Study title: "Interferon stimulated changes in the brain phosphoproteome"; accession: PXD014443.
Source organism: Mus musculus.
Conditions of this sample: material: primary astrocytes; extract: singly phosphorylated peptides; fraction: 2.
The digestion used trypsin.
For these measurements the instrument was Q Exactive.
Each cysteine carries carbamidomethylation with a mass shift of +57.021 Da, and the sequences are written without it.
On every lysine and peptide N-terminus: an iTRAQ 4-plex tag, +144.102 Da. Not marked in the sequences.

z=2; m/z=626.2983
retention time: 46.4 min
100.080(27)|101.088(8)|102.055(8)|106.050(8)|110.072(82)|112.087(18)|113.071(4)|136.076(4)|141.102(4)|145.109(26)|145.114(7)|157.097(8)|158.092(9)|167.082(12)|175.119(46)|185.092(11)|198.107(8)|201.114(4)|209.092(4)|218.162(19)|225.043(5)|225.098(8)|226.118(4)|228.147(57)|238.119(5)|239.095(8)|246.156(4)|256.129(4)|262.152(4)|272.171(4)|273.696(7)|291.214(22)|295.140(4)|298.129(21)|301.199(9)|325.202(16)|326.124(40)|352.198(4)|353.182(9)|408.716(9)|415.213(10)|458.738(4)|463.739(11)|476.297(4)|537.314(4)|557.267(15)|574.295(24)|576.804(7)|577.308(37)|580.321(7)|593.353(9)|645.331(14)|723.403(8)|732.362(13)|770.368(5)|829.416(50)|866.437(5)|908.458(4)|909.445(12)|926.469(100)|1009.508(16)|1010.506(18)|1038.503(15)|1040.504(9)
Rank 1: T(ph)PPSAPSQSR (confidence 99%)
PTMs: phosphorylation on T1
Formula: C46[13C]3H83N15[15N]O20P
Theoretical neutral mass: 1250.5778 Da
Explained intensity: 55%
Protein: Serine/arginine repetitive matrix protein 2 (Srrm2, Q8BTI8)
Observed mass: 1250.582 Da
Order not shown by the fragments: P6-Q8
Peak assignments: 112.087 Imm-R-NH3; 145.109 cleaved tag; 157.097 int(PS-CO); 158.092 y1-NH3; 167.082 int(PS-H2O); 175.119 y1; 185.092 int(PS); 238.119 int(PSA-H2O); 256.129 int(PSA); 262.152 y2; 298.129 a1; 325.202 b2-H3PO4; 326.124 b1; 353.182 int(PPSA); 415.213 y8²⁺; 463.739 y9²⁺; 557.267 y5-NH3; 574.295 y5; 577.308 precursor-H3PO4²⁺; 580.321 b5-H3PO4; 645.331 y6; 732.362 y7; 829.416 y8; 908.458 y9-H2O; 909.445 y9-NH3; 926.469 y9